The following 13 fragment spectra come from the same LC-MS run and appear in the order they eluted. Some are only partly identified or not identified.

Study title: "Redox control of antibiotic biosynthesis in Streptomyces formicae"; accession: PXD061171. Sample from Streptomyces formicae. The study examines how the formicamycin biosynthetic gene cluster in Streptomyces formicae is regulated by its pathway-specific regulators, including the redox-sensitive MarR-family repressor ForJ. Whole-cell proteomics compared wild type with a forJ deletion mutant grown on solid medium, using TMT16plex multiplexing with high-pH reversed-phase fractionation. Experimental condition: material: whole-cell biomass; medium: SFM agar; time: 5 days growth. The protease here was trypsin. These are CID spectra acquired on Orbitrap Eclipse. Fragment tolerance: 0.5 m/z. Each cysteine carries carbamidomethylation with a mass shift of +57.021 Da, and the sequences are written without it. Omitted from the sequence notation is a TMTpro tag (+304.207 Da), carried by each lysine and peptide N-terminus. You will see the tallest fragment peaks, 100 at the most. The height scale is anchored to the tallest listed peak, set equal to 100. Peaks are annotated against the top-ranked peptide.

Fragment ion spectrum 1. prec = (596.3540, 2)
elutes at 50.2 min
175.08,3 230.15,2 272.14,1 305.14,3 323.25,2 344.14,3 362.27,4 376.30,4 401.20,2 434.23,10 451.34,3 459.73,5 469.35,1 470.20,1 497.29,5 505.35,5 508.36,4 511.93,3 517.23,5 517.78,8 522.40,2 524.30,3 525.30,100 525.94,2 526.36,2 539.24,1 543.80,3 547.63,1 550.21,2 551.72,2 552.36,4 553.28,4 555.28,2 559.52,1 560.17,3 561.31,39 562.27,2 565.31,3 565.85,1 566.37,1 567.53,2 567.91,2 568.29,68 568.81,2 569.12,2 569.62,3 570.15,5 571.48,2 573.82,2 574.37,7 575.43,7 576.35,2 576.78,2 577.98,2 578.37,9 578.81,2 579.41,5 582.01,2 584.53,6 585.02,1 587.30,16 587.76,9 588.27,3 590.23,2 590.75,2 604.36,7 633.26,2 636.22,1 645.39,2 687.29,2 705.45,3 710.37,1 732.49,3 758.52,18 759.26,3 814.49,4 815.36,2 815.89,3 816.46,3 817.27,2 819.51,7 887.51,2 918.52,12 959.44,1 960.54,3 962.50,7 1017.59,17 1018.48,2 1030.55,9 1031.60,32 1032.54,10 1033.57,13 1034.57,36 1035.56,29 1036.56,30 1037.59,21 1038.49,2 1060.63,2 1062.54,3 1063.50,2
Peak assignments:
- y1, 175.08
- y7, 758.52
- b1, 434.23
- b2, 505.35
- b3, 604.36
- b4, 705.45
- b5, 819.51
- b6, 918.52
- b7, 1017.59
- b7 M+1, 1018.48
Sequence: EAVTNVVR
Chance of being right: 90%
Precursor mass error: -0.8 ppm; Bond coverage: 7 of 7; From protein: Sensor histidine kinase (KY5_5236, A0A291QFK1); Measured neutral mass: 1190.693 Da; Residues whose order the peaks leave open: none

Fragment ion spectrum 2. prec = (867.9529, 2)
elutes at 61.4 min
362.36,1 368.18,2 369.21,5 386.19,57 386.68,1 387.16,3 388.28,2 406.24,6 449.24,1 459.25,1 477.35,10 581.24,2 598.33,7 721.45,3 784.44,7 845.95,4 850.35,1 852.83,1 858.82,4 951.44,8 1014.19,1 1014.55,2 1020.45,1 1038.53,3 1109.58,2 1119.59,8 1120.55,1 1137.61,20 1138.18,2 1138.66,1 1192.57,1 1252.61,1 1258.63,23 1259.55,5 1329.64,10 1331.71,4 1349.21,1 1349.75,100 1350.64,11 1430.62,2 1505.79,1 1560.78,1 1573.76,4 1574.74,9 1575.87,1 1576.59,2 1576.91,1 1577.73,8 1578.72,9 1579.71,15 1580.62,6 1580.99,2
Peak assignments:
- y3, 386.19
- y5, 598.33
- y7, 784.44
- y11, 1258.63
- y12, 1329.64
- b1, 406.24
- b2, 477.35
- b4, 721.45
- b6, 951.44
- b7, 1038.53
- b8, 1137.61
- b10, 1349.75
- b12, 1560.78
- y3-NH3, 369.21
- b2-H2O, 459.25
- b8-H2O, 1119.59
- b10-H2O, 1331.71
- precursor-H2O²⁺, 858.82
- b8-H2O M+1, 1120.55
- y11 M+1, 1259.55
- b10 M+1, 1350.64
Sequence: TAPFTESVPDPNR
Chance of being right: 99%
Precursor mass error: +0.2 ppm; Bond coverage: 8 of 12; From protein: Homogentisate 1,2-dioxygenase (hmgA, A0A291Q4I3); Measured neutral mass: 1733.891 Da; Residues whose order the peaks leave open: P3-F4, T5-E6, P9-D10, P11-N12

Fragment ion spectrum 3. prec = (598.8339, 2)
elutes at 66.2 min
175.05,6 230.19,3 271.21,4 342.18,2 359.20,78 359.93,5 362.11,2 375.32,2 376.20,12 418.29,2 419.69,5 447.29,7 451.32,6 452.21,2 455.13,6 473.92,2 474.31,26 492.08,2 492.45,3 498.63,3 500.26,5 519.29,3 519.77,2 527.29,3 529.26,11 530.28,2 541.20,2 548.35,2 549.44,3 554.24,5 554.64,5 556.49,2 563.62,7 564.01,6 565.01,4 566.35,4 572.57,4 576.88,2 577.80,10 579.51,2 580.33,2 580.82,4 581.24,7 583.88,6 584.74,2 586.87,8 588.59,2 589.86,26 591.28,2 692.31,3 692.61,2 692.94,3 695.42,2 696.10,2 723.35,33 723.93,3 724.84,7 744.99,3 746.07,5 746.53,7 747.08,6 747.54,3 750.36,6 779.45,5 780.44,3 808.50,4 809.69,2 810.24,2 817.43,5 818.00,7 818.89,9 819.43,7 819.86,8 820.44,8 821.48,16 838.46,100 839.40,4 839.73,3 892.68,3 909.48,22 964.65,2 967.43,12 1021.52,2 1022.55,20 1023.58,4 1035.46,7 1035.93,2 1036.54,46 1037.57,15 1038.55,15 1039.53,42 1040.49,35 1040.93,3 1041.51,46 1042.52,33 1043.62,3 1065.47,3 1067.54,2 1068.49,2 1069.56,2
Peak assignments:
- y1, 175.05
- y3, 359.20
- y4, 474.31
- y6, 750.36
- y7, 821.48
- b1, 376.20
- b2, 447.29
- b4, 723.35
- b5, 838.46
- b6, 909.48
- b7, 1022.55
- y2-NH3, 271.21
- y3-NH3, 342.18
- b5-H2O, 820.44
- a3, 566.35
- a4, 695.42
- precursor-H2O²⁺, 589.86
- b5 M+1, 839.40
- b7 M+1, 1023.58
Sequence: AAFEDALR
Chance of being right: 95%
Precursor mass error: +0.9 ppm; Bond coverage: 6 of 7; Measured neutral mass: 1195.653 Da; Residues whose order the peaks leave open: F3-E4

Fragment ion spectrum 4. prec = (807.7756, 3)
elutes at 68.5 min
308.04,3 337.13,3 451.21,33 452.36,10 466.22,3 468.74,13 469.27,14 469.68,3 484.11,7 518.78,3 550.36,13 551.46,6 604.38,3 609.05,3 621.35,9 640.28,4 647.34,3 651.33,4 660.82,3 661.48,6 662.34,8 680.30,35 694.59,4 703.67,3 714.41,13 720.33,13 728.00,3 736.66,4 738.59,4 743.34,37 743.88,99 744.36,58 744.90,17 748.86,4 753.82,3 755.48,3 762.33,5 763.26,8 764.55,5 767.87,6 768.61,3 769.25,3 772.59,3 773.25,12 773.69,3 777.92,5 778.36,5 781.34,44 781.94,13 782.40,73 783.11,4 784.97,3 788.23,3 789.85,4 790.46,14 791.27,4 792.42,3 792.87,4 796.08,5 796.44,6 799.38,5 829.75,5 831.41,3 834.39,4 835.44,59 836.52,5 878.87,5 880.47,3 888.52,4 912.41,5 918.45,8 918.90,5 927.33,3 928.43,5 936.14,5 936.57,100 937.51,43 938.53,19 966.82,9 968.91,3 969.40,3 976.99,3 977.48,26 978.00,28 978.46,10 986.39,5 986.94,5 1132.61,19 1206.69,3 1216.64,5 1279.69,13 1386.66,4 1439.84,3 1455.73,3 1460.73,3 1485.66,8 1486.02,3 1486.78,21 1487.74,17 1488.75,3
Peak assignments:
- y1, 451.21
- y2, 550.36
- y4, 738.59
- y6, 936.57
- y6²⁺, 469.27
- y9, 1206.69
- y12²⁺, 782.40
- b3, 647.34
- b4, 762.33
- b10, 1386.66
- b11, 1485.66
- b11²⁺, 743.34
- y4-H2O, 720.33
- y8-NH3, 1132.61
- b4-H2O, 744.36
- y12-H2O²⁺ or y12-NH3²⁺, 773.25
- b16-H2O²⁺ or b16-NH3²⁺, 977.48
- y1 M+1, 452.36
- y2 M+1, 551.46
- y6 M+1, 937.51
Sequence: NDLDPDQIGNVPTSTVK
Chance of being right: 99%
Precursor mass error: +0.2 ppm; Bond coverage: 9 of 16; From protein: DUF3367 domain-containing protein (KY5_2492, A0A291Q6U7); Measured neutral mass: 2420.305 Da; Residues whose order the peaks leave open: N1-L3, D6-I8, G9-N10, P12-T13, S14-T15

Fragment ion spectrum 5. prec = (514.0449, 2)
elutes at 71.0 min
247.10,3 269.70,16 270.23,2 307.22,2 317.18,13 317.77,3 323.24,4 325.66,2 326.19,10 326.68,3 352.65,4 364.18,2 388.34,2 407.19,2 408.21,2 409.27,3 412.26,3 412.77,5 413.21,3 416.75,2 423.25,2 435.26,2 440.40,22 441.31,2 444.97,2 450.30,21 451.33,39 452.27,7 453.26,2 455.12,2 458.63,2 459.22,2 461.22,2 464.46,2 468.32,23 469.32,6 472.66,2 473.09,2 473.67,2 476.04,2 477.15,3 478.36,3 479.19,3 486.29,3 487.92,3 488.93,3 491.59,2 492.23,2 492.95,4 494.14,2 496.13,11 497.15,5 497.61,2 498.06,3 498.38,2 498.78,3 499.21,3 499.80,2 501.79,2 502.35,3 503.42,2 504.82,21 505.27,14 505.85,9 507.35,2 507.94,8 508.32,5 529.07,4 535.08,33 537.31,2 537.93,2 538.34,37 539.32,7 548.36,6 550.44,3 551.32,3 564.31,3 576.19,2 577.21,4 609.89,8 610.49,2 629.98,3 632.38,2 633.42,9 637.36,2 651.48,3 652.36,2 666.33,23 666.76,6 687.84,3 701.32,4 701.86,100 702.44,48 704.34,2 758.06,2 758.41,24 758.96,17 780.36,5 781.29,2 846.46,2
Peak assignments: none made
Sequence: not identified
Measured neutral mass: 1026.075 Da

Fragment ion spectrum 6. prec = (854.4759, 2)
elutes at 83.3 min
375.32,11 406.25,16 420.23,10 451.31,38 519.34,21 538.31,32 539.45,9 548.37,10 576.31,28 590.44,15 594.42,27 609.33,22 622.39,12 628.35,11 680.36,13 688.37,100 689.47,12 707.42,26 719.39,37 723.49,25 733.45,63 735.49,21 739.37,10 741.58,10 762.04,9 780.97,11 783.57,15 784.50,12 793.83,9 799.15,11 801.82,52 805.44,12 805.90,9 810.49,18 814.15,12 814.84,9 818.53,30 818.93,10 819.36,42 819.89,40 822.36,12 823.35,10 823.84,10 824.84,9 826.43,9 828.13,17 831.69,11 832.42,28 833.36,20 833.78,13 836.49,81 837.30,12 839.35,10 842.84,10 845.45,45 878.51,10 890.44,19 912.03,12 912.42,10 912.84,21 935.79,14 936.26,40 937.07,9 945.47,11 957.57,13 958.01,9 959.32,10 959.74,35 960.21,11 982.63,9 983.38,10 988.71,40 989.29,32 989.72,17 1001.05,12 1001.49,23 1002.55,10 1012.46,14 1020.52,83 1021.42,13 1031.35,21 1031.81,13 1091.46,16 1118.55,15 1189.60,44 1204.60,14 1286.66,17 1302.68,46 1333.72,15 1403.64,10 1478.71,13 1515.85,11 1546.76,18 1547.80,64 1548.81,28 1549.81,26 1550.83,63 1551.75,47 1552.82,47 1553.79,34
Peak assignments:
- y3, 375.32
- y6, 688.37
- y8, 890.44
- y10, 1118.55
- y11, 1189.60
- y12, 1302.68
- b1, 406.25
- b2, 519.34
- b3, 590.44
- b4, 719.39
- b5, 818.53
- b7, 1020.52
- b9, 1204.60
- b10, 1333.72
- b12-H2O, 1515.85
- precursor-H2O²⁺, 845.45
- y6 M+1, 689.47
- b7 M+1, 1021.42
Sequence: TIAEVSDALETVR
Chance of being right: 99%
Precursor mass error: -0.2 ppm; Bond coverage: 8 of 12; From protein: Superfamily I DNA and RNA helicase (KY5_0225c, A0A291Q149); Measured neutral mass: 1706.937 Da; Residues whose order the peaks leave open: S6-D7, A8-L9, T11-R13

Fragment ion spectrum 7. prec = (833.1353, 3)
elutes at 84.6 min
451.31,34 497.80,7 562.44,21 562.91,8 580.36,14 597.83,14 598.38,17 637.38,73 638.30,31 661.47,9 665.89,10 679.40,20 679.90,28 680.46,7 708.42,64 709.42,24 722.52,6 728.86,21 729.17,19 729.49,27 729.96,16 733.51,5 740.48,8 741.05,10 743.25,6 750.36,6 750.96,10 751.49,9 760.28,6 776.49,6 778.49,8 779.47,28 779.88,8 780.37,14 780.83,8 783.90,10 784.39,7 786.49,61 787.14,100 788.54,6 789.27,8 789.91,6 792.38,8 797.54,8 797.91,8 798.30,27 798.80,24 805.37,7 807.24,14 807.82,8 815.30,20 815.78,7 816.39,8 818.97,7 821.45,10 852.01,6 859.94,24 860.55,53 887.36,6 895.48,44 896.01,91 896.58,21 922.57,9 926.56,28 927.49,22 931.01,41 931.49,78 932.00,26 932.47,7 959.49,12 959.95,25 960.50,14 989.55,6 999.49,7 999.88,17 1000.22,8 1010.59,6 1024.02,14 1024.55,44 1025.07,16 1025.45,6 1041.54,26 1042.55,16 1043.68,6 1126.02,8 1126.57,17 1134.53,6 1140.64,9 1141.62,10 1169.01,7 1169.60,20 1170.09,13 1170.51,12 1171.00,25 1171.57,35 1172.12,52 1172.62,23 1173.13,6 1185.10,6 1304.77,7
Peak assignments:
- y1, 451.31
- y2, 580.36
- y3, 637.38
- y4, 708.42
- y5, 779.47
- y6, 926.56
- y7, 1041.54
- y8, 1140.64
- b3²⁺, 497.80
- b5²⁺, 597.83
- b7²⁺, 728.86
- b8²⁺, 786.49
- b9²⁺, 859.94
- b10²⁺, 895.48
- b11²⁺, 931.49
- b12²⁺, 959.49
- b13²⁺, 1024.02
- y3 M+1, 638.30
- y4 M+1, 709.42
- y7 M+1, 1042.55
Sequence: KWAEAYVDFAAGEK
Chance of being right: 99%
Precursor mass error: +0.2 ppm; Bond coverage: 10 of 13; From protein: Fumarate/succinate/L-aspartate dehydrogenase (KY5_1540c, A0A291Q4V1); Measured neutral mass: 2496.384 Da; Residues whose order the peaks leave open: K1-A3, E4-A5

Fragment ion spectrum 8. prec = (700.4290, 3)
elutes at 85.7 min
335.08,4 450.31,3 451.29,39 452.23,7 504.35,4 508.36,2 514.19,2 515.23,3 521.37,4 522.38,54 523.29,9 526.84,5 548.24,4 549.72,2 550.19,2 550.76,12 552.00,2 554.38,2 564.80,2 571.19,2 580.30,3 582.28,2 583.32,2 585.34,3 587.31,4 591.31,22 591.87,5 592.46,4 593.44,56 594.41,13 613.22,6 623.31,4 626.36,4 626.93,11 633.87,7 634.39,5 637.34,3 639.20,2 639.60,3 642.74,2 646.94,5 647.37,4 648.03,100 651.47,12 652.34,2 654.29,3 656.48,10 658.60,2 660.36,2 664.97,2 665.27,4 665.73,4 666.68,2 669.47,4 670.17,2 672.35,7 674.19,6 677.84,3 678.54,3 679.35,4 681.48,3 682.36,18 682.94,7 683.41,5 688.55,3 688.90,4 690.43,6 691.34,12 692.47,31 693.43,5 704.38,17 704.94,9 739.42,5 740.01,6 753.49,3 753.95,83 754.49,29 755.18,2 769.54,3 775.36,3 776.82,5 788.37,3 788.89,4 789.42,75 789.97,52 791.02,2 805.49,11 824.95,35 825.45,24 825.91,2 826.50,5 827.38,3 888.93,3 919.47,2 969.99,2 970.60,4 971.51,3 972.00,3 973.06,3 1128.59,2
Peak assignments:
- y1, 451.29
- y2, 522.38
- y3, 593.44
- y4, 692.47
- y5, 805.49
- b3, 656.48
- b4, 769.54
- b8²⁺, 591.31
- b9²⁺, 648.03
- b10²⁺, 704.38
- b11²⁺, 753.95
- b12²⁺, 789.42
- b13²⁺, 824.95
- y1 M+1, 452.23
- y2 M+1, 523.29
- y3 M+1, 594.41
- y4 M+1, 693.43
Sequence: TLHLGPEELLVAAK
Chance of being right: 99%
Precursor mass error: +0.2 ppm; Bond coverage: 8 of 13; Measured neutral mass: 2098.265 Da; Residues whose order the peaks leave open: T1-H3, G5-E8

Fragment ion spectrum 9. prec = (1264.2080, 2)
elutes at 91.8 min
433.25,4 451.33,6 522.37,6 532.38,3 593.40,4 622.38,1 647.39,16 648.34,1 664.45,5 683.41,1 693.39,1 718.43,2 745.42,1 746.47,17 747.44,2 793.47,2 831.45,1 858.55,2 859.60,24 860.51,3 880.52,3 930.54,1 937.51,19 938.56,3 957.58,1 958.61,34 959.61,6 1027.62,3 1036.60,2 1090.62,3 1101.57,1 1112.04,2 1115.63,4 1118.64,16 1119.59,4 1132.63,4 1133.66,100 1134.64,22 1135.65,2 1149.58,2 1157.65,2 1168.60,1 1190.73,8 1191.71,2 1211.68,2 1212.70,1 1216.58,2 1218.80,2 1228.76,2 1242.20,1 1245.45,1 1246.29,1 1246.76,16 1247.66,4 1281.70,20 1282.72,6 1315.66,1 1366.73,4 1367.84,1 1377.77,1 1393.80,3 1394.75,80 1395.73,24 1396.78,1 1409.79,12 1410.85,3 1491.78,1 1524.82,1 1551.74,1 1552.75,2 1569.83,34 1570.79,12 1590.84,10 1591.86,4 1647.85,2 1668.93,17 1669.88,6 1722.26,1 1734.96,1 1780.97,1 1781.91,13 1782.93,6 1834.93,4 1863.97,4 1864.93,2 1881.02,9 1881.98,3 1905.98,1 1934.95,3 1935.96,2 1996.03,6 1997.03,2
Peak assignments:
- y1, 451.33
- y2, 522.37
- y3, 593.40
- y4, 664.45
- y5, 793.47
- y6, 880.52
- y7, 937.51
- y8, 1036.60
- y9, 1133.66
- y10, 1246.76
- y11, 1409.79
- y12, 1569.83
- y13, 1668.93
- y14, 1781.91
- y15, 1881.02
- y16, 1996.03
- b1, 433.25
- b2, 532.38
- b3, 647.39
- b4, 746.47
- b5, 859.60
- b6, 958.61
- b7, 1118.64
- b8, 1281.70
- b9, 1394.75
- b10, 1491.78
- b11, 1590.84
- b13, 1734.96
- b14, 1863.97
- b15, 1934.95
- y9-H2O, 1115.63
- y12-NH3, 1552.75
- a7, 1090.62
- a9, 1366.73
- b3 M+1, 648.34
- b4 M+1, 747.44
- b5 M+1, 860.51
- y7 M+1, 938.56
- b6 M+1, 959.61
- b7 M+1, 1119.59
- y9 M+1, 1134.64
- y10 M+1, 1247.66
- b8 M+1, 1282.72
- b9 M+1, 1395.73
- y11 M+1, 1410.85
- y12 M+1, 1570.79
- b11 M+1, 1591.86
- y13 M+1, 1669.88
- y14 M+1, 1782.93
- b14 M+1, 1864.93
- y15 M+1, 1881.98
- b15 M+1, 1935.96
- y16 M+1, 1997.03
Sequence: QVDVLVCYLPVGSEAAAK
Chance of being right: 99%
Precursor mass error: +0.1 ppm; Bond coverage: 17 of 17; From protein: Inositol-1-phosphate synthase (KY5_4044, A0A291QBR0); Measured neutral mass: 2526.401 Da; Residues whose order the peaks leave open: none

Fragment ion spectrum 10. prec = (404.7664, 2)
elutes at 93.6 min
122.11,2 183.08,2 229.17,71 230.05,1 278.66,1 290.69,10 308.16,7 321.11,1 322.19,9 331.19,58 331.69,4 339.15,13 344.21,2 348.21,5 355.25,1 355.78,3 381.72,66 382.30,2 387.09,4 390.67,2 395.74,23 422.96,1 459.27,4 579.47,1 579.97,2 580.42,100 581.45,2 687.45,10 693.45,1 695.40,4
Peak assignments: none made
Sequence: no peptide assigned
Measured neutral mass: 807.518 Da

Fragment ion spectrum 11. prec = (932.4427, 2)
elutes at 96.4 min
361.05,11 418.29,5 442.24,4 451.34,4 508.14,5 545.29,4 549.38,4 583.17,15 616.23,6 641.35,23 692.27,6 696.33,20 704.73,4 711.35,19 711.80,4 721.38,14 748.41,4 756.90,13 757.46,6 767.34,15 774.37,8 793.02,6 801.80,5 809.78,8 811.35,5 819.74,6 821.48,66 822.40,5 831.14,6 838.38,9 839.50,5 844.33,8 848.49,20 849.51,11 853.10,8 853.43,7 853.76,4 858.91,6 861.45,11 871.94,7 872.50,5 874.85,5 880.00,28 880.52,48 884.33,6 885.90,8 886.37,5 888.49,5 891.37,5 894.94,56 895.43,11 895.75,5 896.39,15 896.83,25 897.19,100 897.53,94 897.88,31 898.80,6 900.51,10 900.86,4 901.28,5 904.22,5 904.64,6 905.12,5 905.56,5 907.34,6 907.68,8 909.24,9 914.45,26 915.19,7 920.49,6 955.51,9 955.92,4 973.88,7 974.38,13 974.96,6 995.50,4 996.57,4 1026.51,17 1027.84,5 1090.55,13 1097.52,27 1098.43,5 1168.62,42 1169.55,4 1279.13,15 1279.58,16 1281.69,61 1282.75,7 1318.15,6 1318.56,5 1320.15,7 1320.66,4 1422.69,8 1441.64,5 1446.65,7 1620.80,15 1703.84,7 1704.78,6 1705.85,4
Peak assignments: none made
Sequence: no confident match
Measured neutral mass: 1862.871 Da

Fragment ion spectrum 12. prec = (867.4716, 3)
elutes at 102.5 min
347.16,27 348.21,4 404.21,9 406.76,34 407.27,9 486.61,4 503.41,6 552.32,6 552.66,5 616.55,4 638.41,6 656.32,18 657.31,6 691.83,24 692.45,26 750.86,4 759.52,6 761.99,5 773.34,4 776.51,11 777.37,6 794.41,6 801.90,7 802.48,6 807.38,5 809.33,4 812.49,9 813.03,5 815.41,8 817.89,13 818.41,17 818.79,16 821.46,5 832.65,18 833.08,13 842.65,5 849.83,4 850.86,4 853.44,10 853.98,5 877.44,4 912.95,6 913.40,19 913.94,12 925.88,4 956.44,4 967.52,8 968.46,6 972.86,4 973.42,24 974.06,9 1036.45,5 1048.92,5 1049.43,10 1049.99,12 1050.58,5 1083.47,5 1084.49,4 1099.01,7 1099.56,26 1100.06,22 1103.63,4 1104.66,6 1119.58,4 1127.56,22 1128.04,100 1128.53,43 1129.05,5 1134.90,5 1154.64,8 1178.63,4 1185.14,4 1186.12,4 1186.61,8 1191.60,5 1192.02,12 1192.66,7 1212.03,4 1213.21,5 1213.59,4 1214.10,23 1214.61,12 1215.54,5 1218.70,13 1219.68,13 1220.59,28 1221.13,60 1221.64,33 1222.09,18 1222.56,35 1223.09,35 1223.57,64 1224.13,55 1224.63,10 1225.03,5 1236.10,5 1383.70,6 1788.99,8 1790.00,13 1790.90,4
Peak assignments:
- y3, 347.16
- y6, 656.32
- y7, 812.49
- y7²⁺, 406.76
- y12²⁺, 691.83
- y16²⁺, 913.40
- y19²⁺, 1049.99
- y20²⁺, 1099.56
- b1, 404.21
- b2, 503.41
- b5, 776.51
- b6, 877.44
- b8, 1103.63
- b9, 1218.70
- b14, 1788.99
- b15²⁺, 973.42
- b18²⁺, 1128.04
- b20²⁺, 1214.10
- y6-H2O, 638.41
- y7-H2O, 794.41
- y9-NH3, 967.52
- y15-H2O²⁺, 853.44
- y6 M+1, 657.31
- b5 M+1, 777.37
- y9-NH3 M+1, 968.46
Sequence: VVSADTLIDVIWGDRPPDTAR
Chance of being right: 99%
Precursor mass error: -0.0 ppm; Bond coverage: 10 of 20; From protein: Regulatory protein (KY5_0473c, A0A291Q180); Measured neutral mass: 2599.393 Da; Residues whose order the peaks leave open: S3-D5, V10-D14, P16-D18, T19-A20

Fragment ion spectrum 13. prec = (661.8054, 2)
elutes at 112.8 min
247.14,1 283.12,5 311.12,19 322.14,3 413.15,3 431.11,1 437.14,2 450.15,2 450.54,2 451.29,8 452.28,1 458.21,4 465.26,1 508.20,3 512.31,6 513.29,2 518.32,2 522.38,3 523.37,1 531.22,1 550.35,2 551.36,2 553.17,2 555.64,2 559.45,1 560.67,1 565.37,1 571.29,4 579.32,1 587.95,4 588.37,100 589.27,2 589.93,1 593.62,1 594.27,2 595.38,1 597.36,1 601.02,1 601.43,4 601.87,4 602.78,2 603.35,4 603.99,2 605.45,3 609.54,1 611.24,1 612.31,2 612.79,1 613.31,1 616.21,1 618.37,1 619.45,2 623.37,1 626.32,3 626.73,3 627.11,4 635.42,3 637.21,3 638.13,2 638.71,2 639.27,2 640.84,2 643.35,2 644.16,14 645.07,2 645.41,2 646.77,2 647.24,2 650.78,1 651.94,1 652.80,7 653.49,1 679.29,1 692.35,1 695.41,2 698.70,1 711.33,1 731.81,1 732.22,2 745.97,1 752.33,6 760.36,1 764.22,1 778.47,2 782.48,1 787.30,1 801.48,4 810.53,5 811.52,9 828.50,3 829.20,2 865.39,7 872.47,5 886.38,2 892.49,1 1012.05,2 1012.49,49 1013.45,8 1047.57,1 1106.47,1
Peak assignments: none made
Sequence: no peptide assigned
Measured neutral mass: 1321.596 Da